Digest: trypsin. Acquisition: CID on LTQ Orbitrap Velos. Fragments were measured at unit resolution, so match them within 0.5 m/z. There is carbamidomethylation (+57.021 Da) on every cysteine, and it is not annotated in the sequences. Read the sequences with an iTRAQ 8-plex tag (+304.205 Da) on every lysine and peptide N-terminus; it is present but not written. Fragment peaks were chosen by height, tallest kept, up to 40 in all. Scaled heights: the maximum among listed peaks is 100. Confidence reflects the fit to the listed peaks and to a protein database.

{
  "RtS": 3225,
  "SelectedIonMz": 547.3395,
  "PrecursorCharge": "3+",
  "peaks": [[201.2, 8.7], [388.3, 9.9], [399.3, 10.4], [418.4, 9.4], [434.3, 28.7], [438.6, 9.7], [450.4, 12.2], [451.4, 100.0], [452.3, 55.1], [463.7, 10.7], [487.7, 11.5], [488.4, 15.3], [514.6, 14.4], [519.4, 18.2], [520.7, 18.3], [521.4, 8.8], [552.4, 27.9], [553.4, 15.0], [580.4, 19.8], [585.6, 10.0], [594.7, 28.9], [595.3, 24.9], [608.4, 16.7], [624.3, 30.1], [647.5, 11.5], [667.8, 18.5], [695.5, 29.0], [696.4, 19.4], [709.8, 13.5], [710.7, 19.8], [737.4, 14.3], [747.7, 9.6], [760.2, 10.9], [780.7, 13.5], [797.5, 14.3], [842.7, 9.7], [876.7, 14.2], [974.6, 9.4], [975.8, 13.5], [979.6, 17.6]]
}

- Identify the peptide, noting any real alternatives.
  {"ETLVEVLTK": "99%"}

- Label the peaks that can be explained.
  b1 434.3; y1 451.4; y2 552.4; y3-H2O 647.5; b5 876.7